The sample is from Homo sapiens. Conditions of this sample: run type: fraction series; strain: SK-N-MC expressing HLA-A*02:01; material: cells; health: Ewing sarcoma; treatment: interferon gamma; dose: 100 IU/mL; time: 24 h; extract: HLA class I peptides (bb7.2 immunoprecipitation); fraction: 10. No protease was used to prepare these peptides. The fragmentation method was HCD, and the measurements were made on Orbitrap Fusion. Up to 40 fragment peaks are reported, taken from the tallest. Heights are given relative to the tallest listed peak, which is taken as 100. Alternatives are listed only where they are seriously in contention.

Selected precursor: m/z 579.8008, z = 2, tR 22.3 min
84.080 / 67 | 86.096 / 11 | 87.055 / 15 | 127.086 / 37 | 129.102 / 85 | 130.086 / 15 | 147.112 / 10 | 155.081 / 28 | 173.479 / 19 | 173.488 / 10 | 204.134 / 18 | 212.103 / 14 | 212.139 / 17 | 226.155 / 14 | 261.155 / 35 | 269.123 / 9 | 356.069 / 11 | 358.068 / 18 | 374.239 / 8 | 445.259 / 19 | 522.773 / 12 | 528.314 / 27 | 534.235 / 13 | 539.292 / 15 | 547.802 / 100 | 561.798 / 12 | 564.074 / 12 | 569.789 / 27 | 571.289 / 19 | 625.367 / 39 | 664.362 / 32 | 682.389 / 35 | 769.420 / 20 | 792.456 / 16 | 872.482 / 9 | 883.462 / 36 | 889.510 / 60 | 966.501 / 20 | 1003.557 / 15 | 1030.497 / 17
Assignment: KM(+15.99)NSGPPGLGGK, probability 0.99
Chemical formula: C48H83N15O16S
Precursor error: +0.7 ppm
Cleavages seen: 10 of 11
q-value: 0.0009
Species: Homo sapiens
Precursor neutral mass: 1157.587 Da
Order not fixed by the main ion series: P7-G8
Ion assignments:
ion	m/z
K-NH3 immonium	84.080
L/I immonium	86.096
N immonium	87.055
y1-H2O	129.102
y1-NH3	130.086
y1	147.112
y2	204.134
b2-CH4SO	212.139
y3	261.155
y4	374.239
y6	528.314
b5	534.235
p-CH4SO^2+	547.802
p-NH3^2+	571.289
y7	625.367
y8	682.389
y9	769.420
y10	883.462
y11-CH4SO	966.501
y11	1030.497